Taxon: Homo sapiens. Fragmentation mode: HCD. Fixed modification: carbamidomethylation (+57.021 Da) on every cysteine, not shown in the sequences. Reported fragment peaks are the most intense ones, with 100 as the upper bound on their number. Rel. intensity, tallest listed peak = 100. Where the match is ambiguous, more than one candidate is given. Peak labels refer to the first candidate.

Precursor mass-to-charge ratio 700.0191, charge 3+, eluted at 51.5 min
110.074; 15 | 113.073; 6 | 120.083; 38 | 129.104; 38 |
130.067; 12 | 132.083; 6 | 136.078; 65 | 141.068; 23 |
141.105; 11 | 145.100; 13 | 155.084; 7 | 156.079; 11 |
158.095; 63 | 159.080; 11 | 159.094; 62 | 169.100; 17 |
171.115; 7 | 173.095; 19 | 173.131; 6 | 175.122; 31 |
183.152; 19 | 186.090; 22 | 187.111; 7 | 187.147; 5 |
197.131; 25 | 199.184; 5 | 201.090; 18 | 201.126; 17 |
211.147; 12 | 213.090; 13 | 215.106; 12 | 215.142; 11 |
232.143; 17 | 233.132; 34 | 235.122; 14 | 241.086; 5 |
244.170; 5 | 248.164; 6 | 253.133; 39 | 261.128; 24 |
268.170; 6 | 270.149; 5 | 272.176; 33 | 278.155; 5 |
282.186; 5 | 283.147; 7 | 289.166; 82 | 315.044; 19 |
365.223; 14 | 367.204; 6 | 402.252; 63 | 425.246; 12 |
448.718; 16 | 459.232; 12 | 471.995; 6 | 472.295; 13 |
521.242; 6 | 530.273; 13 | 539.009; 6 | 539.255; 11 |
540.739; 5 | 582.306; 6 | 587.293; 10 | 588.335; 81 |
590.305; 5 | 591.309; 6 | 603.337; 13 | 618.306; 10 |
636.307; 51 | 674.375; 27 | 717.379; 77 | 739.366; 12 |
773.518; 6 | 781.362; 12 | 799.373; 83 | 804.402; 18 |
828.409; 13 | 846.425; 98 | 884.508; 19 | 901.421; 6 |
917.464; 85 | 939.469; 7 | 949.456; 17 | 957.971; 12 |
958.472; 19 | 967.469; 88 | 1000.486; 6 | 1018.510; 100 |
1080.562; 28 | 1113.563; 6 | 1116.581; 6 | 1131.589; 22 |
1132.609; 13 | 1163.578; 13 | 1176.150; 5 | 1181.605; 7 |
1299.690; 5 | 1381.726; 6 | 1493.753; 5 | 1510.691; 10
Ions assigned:
- 175.122: y1
- 232.143: y2
- 289.166: y3
- 402.252: y4
- 588.335: y5
- 717.379: y6
- 846.425: y7
- 917.464: y8
- 1018.510: y9
- 1131.589: y10
- 1299.690: y12
- 261.128: b2
- 459.232: b4
- 530.273: b5
- 587.293: b6
- 799.373: b8
- 967.469: b10
- 1080.562: b11
- 1181.605: b12
- 158.095: y1-NH3
- 828.409: y7-H2O
- 1493.753: y14-H2O
- 781.362: b8-H2O
- 949.456: b10-H2O
- 233.132: a2
- 939.469: a10
- 141.105: PA-CO internal
- 145.100: TA-CO internal
- 155.084: GP internal
- 169.100: PA internal
- 171.115: LG internal
- 173.095: TA internal
- 187.147: LT-CO internal
- 197.131: LT-H2O internal
- 201.090: AE internal
- 213.090: PD internal
- 215.142: LT internal
- 270.149: PTA internal
- 282.186: PAL internal
- 367.204: PPTA internal
- 539.255: PTAGPD internal
- 136.078: imm. Y
- 159.094: imm. W
Candidate sequences:
1. YPPTAGPDPALTAEEWLGGR | very strong
Modifications: none | Chemical formula: C95H140N24O30 | Monoisotopic mass: 2097.0167 Da | Precursor error: +8.9 ppm | Explained intensity: 65% | Bonds covered: 15 of 19 | Protein match: Coronin-1A (CORO1A, P31146) | Protein positions: 364-383 | Measured neutral mass: 2097.035 Da